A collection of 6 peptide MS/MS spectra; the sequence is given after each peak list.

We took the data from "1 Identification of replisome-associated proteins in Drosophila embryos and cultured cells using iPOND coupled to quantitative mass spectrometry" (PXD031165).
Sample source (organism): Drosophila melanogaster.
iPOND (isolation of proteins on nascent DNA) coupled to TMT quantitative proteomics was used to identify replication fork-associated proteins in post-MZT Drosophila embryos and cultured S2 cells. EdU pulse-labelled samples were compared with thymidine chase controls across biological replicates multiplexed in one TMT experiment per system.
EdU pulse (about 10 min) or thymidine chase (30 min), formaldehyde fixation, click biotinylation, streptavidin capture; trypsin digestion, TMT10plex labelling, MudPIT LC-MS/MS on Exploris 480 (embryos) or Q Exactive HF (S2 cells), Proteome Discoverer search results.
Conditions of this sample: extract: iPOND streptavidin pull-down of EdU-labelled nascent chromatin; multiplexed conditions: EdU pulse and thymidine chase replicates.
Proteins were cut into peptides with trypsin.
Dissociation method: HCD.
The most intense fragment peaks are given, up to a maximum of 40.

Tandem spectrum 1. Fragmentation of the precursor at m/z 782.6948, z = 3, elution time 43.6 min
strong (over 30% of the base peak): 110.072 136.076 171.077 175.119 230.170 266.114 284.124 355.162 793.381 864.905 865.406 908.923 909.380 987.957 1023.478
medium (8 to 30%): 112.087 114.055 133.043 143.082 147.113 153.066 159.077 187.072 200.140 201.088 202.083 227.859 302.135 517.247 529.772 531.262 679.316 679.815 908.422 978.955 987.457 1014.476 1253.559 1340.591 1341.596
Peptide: (ac)-ASTAGTSGSGGLSGGGGGGGNPEEARR, 90%
Order not fixed by the main ion series: G5-T6, G8-L12, S13-R26
Annotated peaks:
Imm-R-NH3	112.087
b1	114.055
y1	175.119
b2	201.088
internal GSG	202.083
b3-H2O	284.124
b3	302.135
b4-H2O	355.162
y15^2+	679.316
y15^2+ isotope	679.815
y20^2+	864.905
y20^2+ isotope	865.406
y21^2+	908.422
y23^2+	987.457
y14-NH3	1253.559
y15-NH3	1340.591
y15-NH3 isotope	1341.596

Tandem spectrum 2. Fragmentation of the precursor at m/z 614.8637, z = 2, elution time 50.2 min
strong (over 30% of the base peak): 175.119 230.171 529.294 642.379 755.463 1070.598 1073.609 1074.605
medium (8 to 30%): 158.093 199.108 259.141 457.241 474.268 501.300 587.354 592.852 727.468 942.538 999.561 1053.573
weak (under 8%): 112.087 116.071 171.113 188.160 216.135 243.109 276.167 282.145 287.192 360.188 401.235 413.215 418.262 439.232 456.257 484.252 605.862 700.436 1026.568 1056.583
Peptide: (tmt)-GGGQIIPTTR, 99%
Protein match: Eukaryotic translation elongation factor 2 (eEF2, P13060)
Order not fixed by the main ion series: P7-T8
Annotated peaks:
Imm-R-NH3	112.087
y1-NH3	158.093
internal PT-CO	171.113
y1	175.119
internal PT	199.108
tag ion	230.171
internal GGQ	243.109
y2-NH3	259.141
y2	276.167
b1	287.192
y3-NH3	360.188
b3	401.235
y4-H2O	456.257
y4-NH3	457.241
y4	474.268
a4	501.300
b4	529.294
y5	587.354
precursor-H2O^2+	605.862
b5	642.379
y6	700.436
a6	727.468
b6	755.463
y9	942.538

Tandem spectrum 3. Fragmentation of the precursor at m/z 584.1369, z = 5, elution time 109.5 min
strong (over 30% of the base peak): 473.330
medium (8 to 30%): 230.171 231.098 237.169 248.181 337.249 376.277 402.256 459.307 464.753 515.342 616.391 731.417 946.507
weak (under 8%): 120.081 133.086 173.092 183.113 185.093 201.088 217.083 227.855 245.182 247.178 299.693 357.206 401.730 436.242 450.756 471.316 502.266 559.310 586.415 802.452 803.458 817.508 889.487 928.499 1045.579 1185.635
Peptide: (tmt)-TAITDASGVASLLTTAEAVVTEIPK(tmt), 90%
Protein match: Heat shock protein 60A (Hsp60A, O02649)
Order not fixed by the main ion series: T1-A2, A10-E22
Annotated peaks:
internal TA	173.092
internal AE	201.088
internal TD	217.083
tag ion	230.171
internal TE	231.098
y2^2+	237.169
y1	376.277
b2	402.256
y2	473.330
b3	515.342
y3	586.415
b4	616.391
b5	731.417
b6	802.452
b7	889.487
b8-H2O	928.499
b8	946.507
b9	1045.579
b11-H2O	1185.635

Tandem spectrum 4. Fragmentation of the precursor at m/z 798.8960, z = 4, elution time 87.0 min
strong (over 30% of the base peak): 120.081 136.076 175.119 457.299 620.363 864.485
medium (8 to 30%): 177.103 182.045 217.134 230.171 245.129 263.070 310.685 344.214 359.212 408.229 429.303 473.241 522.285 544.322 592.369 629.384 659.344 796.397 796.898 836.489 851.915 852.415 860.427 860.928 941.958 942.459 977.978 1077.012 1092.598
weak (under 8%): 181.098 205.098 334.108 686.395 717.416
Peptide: (tmt)-NLYPFIDM(ox)AYQGFATGDIDRDAQAVR, 99%
Order not fixed by the main ion series: I6-D7, M8-A9, G12-D17, I18-D19, A22-V25
Annotated peaks:
Imm-F	120.081
Imm-Y	136.076
y1	175.119
internal GF-CO	177.103
internal GF	205.098
internal PF-CO	217.134
tag ion	230.171
internal PF	245.129
internal DM(ox)	263.070
internal DM(ox)A	334.108
b1	344.214
y7^2+	408.229
a2	429.303
b2	457.299
internal PFID	473.241
y9^2+	522.285
y5	544.322
a3	592.369
b3	620.363
y6	659.344
b4	717.416
y15^2+	796.397
y15^2+ isotope	796.898
a5	836.489
y16-NH3^2+	851.915
y16-NH3^2+ isotope	852.415
y16^2+	860.427
y16^2+ isotope	860.928
b5	864.485
y17^2+	941.958
y17^2+ isotope	942.459
b7	1092.598

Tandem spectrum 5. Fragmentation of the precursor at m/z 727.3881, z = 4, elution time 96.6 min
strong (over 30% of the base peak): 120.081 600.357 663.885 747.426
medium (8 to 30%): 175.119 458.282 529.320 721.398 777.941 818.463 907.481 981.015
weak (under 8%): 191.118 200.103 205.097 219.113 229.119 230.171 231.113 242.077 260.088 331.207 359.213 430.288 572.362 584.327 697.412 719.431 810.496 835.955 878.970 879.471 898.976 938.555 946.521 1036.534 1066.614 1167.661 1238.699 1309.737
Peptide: (tmt)-EVAAFAQFGSDLDAATQQLLNRGVR, 99%
Protein match: ATP synthase subunit alpha, mitochondrial (blw, P35381)
Order not fixed by the main ion series: S10-D11, A14-R22, G23-V24
Annotated peaks:
Imm-F	120.081
y1	175.119
internal AF-CO	191.118
internal AQ	200.103
internal FG	205.097
internal AF	219.113
internal DL	229.119
tag ion	230.171
internal GSD-H2O	242.077
internal GSD	260.088
y3	331.207
b1	359.213
a2	430.288
b2	458.282
b3	529.320
a4	572.362
y5-NH3	584.327
b4	600.357
y12^2+	663.885
y6-NH3	697.412
a5	719.431
y13^2+	721.398
b5	747.426
y14^2+	777.941
y7-NH3	810.496
b6	818.463
y16^2+	878.970
y16^2+ isotope	879.471
y17-NH3^2+	898.976
y17^2+	907.481
y8-NH3	938.555
b7	946.521
y18^2+	981.015
y19-NH3^2+	1036.534
y9-NH3	1066.614
y10-NH3	1167.661
y11-NH3	1238.699
y12-NH3	1309.737

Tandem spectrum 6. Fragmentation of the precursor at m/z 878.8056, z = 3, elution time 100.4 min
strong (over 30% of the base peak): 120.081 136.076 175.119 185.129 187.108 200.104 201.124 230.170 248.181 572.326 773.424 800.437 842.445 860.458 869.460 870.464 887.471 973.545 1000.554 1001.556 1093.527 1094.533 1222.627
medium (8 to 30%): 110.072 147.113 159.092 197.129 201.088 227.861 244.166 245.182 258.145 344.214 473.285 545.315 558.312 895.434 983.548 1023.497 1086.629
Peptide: (tmt)-SLDLDSIIAEVRAQYEDIAQR, 90%
Order not fixed by the main ion series: S1-D3, L4-D5, A9-R12, A13-Q20
Annotated peaks:
Imm-Y	136.076
y1	175.119
tag ion	230.170
b3	545.315
b5	773.424
b6-H2O	842.445
b6	860.458
b7	973.545
b8	1086.629
y9	1093.527
y9 isotope	1094.533